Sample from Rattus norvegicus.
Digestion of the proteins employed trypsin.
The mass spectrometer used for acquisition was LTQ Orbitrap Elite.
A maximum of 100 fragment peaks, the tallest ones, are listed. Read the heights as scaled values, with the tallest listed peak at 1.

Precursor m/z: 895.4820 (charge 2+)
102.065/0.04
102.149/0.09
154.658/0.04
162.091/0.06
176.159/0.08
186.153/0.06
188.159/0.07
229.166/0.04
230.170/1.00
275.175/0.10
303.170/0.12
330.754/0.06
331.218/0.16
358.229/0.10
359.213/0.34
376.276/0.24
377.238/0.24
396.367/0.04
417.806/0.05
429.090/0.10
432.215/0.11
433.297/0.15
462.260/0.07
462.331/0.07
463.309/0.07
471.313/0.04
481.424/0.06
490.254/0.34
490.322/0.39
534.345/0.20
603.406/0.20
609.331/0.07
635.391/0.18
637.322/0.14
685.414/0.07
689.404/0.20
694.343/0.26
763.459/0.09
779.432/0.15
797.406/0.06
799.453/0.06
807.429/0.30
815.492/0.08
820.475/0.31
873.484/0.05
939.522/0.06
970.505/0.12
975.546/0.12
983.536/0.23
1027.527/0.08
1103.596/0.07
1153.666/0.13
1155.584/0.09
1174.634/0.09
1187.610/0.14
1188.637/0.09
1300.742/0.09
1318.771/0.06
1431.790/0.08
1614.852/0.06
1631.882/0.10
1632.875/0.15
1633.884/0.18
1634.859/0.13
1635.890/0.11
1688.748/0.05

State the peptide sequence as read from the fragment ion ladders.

Precursor record: m/z 895.4820 | charge 2+ | neutral mass 1788.949 Da.

y ions, from the C-terminus, starting at water plus a proton (19.018):
y1 376.276: +357.258 = K(+229.16)
y2 433.297: +57.021 = G
y3 534.345: +101.048 = T
y4 635.391: +101.046 = T
y6 820.475: +185.084 = a gap, perhaps A + N, or G + Q
y7 983.536: +163.061 = Y
Interval from the last y ion to the full peptide (MH+): 806.42 = a gap, not read here

For the b series, read from the N-terminus and start from a proton (1.007):
b1 359.213: +358.206 = E with the terminal +229.16
b2 490.254: +131.041 = M
b3 637.322: +147.068 = F
b4 694.343: +57.021 = G
b5 807.429: +113.086 = L/I

From these steps alone: [+229.1629]-EMFGLY<185.084>TTGK[+229.1629]. Mass does not tell L from I, so L stands for either.

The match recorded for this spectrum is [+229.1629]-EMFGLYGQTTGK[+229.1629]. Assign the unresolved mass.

185.084 Da is GQ, whose residues add up to 185.080.
The peptide's calculated mass is 1788.949 Da.

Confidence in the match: confident, 99%
Fragment annotation: cleaved tag (230.170); a1 (331.218); b1 (359.213); y1 (376.276); y2 (433.297); a2 (462.260); b2 (490.254); y3 (534.345); a3 (609.331); y4 (635.391); b3 (637.322); b4 (694.343); a5 (779.432); b5 (807.429); y6 (820.475); y7 (983.536)